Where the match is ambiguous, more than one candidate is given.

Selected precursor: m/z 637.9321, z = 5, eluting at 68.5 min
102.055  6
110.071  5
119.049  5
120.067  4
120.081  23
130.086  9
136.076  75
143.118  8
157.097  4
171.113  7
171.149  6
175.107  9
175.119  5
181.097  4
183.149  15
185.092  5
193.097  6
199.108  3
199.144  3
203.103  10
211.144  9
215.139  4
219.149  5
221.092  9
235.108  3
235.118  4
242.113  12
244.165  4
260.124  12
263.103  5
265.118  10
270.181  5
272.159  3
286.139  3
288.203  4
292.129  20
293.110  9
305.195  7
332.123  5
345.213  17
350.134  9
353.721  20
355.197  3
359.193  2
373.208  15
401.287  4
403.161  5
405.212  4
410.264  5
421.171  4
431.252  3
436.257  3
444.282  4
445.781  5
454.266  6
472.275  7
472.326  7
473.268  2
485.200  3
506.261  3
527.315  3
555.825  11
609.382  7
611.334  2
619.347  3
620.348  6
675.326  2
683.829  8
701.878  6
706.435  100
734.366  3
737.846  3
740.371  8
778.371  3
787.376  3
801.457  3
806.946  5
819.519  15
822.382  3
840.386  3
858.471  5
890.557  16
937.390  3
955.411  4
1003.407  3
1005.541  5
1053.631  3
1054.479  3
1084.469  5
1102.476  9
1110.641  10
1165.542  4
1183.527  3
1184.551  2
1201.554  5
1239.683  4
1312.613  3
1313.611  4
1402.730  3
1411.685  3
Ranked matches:
1) TTGIVFDSGDGVSHTVPIYEGYALPHAIIR, probability 0.50
2) TTGIVFDSGDGVSHTVPIYEGYALPHAILR, probability 0.50
Mass alone cannot separate the I and L versions.
Observed mass: 3184.624 Da
Peak identities (first sequence): immonium E 102.06, immonium H 110.07, immonium F 120.08, immonium Y 136.08, internal GI-CO 143.12, internal GV 157.10, internal GI 171.11, a2 175.11, y1 175.12, internal PI-CO 183.15, b2-H2O 185.09, internal GY-CO 193.10, b2 203.10, internal PI 211.14, internal GY 221.09, internal YA 235.11, internal PH 235.12, b3-H2O 242.11, b3 260.12, internal FD 263.10, internal GIV 270.18, internal TGI 272.16, y2 288.20, internal GYA 292.13, y5²⁺ 305.20, internal FDS-H2O 332.12, a4 345.21, internal FDS 350.13, y6²⁺ 353.72, b4-H2O 355.20, b4 373.21, y3 401.29, internal GYAL 405.21, y7²⁺ 410.26, internal EGYA 421.17, a5 444.28, y8²⁺ 445.78, b5-H2O 454.27, b5 472.28, y4 472.33, y9²⁺ 527.32, y10²⁺ 555.83, y5 609.38, y11-H2O²⁺ 611.33, b6 619.35, y11²⁺ 620.35, y12²⁺ 701.88, y6 706.44, b7 734.37, b15²⁺ 737.85, b16-H2O²⁺ 778.37, b16²⁺ 787.38, y14²⁺ 806.95, y7 819.52, y8 890.56, y10 1110.64, y11 1239.68

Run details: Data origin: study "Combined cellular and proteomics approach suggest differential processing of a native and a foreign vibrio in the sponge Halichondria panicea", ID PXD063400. Sample details: organism: Halichondria panicea; material: dissociated sponge cells. Digestion was done with trypsin. Note that the data were acquired on Q Exactive Plus with HCD fragmentation.